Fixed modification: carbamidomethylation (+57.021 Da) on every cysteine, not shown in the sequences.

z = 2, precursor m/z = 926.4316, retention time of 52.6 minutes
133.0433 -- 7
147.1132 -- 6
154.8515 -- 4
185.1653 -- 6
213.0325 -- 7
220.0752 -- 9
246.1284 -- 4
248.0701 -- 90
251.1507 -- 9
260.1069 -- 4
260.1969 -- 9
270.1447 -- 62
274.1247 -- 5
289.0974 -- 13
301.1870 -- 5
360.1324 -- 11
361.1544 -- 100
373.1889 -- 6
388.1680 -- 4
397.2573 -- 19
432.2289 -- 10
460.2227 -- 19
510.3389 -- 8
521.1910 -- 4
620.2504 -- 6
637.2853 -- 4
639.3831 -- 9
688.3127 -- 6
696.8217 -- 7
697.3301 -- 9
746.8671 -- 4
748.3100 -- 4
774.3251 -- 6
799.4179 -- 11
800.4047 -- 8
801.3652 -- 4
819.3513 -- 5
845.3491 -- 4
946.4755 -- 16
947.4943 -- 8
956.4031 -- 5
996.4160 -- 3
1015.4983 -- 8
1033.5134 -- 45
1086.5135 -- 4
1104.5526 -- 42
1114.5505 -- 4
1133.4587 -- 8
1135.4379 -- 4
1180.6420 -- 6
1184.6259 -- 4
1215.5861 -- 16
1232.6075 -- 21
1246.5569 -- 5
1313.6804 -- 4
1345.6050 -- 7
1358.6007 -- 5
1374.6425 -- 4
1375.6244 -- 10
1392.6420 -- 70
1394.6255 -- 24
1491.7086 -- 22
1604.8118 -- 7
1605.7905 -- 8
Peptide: SCLVCQASFCELHLK, very strong
Mods: only the fixed ones
Formula: C78H126N22O24S3
Calculated monoisotopic mass: 1850.8477 Da
Precursor mass error: +0.5 ppm
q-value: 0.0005
Source protein: Tripartite motif-containing protein 29 (TRIM29, Q14134)
Location: 186-200
Peak labels:
imm(C(cam)): 133.0433
y1: 147.1132
a2: 220.0752
int. CL-CO: 246.1284
b2: 248.0701
int. LH: 251.1507
int. VC: 260.1069
y2: 260.1969
int. CL: 274.1247
int. CQ: 289.0974
int. CQA: 360.1324
b3: 361.1544
int. CLV: 373.1889
int. VCQ: 388.1680
y3: 397.2573
a4: 432.2289
b4: 460.2227
y4: 510.3389
b5: 620.2504
y5: 639.3831
y11-NH3^2: 688.3127
y11^2: 696.8217
b6: 748.3100
y6: 799.4179
b7: 819.3513
y7: 946.4755
y8-H2O: 1015.4983
y8: 1033.5134
y9: 1104.5526
y10-NH3: 1215.5861
y10: 1232.6075
y11-H2O: 1374.6425
y11-NH3: 1375.6244
y11: 1392.6420
y12: 1491.7086
y13: 1604.8118

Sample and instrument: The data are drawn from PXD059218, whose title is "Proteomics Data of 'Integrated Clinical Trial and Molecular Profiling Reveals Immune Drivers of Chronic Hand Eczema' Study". Source organism: Homo sapiens. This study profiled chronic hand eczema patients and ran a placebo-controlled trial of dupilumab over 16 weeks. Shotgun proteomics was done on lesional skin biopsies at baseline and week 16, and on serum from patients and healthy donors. The sample: material: skin. The peptides result from digestion with trypsin. Which instrument and fragmentation? Orbitrap Exploris 480 and HCD.